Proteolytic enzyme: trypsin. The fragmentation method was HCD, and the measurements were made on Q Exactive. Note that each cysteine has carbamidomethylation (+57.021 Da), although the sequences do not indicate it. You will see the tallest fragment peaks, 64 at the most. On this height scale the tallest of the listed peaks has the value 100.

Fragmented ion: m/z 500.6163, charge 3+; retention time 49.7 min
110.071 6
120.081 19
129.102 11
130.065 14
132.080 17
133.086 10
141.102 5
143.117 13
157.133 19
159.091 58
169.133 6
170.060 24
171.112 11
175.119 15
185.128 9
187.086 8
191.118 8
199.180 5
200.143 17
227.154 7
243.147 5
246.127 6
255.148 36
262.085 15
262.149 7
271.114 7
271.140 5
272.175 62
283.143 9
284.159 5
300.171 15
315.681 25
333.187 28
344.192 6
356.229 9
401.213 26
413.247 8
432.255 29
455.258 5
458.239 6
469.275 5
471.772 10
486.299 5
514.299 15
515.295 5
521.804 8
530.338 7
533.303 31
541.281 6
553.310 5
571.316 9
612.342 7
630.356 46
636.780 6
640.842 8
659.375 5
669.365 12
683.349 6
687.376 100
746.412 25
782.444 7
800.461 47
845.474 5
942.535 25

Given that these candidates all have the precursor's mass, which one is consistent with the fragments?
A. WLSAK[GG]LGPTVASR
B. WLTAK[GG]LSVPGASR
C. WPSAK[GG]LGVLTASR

A. Matched b and y ions stand at 13 for A, 5 for B and 3 for C.

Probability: 0.99
Identified fragments: 143.117 = LG-CO internal, 159.091 = immonium W, 171.112 = LG internal, 175.119 = y1, 262.149 = y2, 272.175 = a2, 300.171 = b2, 315.681 = y6++, 333.187 = y3, 344.192 = y7++, 356.229 = K[GG]L internal, 401.213 = SAK[GG] internal, 413.247 = K[GG]LG internal, 432.255 = y4, 458.239 = b4, 514.299 = LSAK[GG] internal, 515.295 = y5-H2O, 521.804 = y9++, 533.303 = y5, 612.342 = y6-H2O, 630.356 = y6, 669.365 = y7-H2O, 683.349 = b5-NH3, 687.376 = y7, 782.444 = y8-H2O, 800.461 = y8